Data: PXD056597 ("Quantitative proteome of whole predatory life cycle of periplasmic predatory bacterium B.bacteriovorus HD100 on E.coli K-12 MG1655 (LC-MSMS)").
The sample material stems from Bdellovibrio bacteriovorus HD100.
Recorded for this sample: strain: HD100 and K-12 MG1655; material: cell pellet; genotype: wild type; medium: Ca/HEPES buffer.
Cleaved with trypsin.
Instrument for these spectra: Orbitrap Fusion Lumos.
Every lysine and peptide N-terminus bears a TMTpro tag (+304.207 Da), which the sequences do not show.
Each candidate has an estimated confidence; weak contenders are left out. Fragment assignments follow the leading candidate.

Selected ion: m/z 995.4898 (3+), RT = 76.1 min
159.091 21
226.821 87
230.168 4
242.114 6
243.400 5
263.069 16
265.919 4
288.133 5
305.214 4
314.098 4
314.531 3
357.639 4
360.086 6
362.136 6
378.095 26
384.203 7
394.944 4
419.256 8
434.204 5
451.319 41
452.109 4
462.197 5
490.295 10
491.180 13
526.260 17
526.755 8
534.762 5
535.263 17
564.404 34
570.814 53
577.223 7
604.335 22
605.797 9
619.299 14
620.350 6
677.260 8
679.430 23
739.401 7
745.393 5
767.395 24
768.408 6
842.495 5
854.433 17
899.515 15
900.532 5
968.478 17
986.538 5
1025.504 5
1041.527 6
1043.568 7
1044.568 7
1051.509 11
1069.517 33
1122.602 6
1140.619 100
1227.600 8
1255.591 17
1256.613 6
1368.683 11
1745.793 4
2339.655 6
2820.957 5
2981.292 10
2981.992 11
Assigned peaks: 451.319: y1, 564.404: y2, 679.430: y3, 842.495: y4, 899.515: y5, 986.538: y6, 1043.568: y7, 1140.619: y8, 570.814: y8++, 620.350: y9++, 419.256: b1, 490.295: b2, 604.335: b3, 767.395: b4, 854.433: b5, 968.478: b6, 1069.517: b7, 1255.591: b8, 1368.683: b9, 1122.602: y8-H2O, 1051.509: b7-H2O, 739.401: a4, 1041.527: a7, 1227.600: a8, 242.114: internal PGS, 263.069: internal DM[Oxidation], 288.133: internal TW, 362.136: internal M[Oxidation]DV, 378.095: internal DM[Oxidation]D, 462.197: internal PGSGY, 491.180: internal IDM[Oxidation]D, 577.223: internal PGSGYD, 159.091: immonium W, 305.214: cleaved tag, 1044.568: y7 isotope
Peptide candidates:
1. NANYSNTWIDM[Oxidation]DVPGSGYDLK [almost certain]
Formula: C119[13C]14H200N28[15N]4O43S | Calculated monoisotopic mass: 2983.4519 Da | Precursor error: -1.4 ppm | Matched intensity: 68% | Cleavages seen: 18 of 20 | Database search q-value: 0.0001 | Precursor neutral mass: 2983.448 Da